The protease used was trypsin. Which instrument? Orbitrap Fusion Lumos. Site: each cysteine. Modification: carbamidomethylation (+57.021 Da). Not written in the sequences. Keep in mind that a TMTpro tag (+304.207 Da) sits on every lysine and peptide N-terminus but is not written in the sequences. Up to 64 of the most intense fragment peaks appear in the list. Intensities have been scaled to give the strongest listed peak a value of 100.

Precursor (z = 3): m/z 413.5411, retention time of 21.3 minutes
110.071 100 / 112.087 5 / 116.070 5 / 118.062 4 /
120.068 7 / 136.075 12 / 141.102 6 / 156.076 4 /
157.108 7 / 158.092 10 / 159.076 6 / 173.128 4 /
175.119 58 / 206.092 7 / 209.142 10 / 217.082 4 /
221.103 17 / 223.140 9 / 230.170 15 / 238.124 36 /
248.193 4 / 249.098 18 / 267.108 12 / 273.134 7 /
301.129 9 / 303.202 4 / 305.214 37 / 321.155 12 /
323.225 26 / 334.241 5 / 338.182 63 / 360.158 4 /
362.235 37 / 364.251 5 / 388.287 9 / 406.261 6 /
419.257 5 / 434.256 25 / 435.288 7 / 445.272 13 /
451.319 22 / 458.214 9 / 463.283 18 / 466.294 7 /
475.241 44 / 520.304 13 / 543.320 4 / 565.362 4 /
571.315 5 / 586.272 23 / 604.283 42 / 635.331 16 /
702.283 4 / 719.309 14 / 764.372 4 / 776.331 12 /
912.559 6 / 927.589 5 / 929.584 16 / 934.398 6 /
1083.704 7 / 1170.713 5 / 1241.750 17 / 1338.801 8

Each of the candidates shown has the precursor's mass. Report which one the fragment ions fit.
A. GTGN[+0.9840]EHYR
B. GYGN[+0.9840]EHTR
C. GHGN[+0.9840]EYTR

Candidate A: GTGN[+0.9840]EHYR.

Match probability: 99%
Peaks accounted for: imm H at 110.071, imm R-NH3 at 112.087, imm Y at 136.075, y1-H2O at 157.108, y1-NH3 at 158.092, int(TG) at 159.076, y1 at 175.119, y3++ at 238.124, int(EH-H2O) at 249.098, int(EH) at 267.108, int(HY-CO) at 273.134, int(HY) at 301.129, intact tag at 305.214, y2-NH3 at 321.155, a1 at 334.241, y2 at 338.182, y5++ at 360.158, b1 at 362.235, a2 at 435.288, b2-H2O at 445.272, y3-NH3 at 458.214, b2 at 463.283, y3 at 475.241, b3 at 520.304, y4-H2O at 586.272, y4 at 604.283, b4 at 635.331, y5-NH3 at 702.283, y5 at 719.309, b5 at 764.372, y6 at 776.331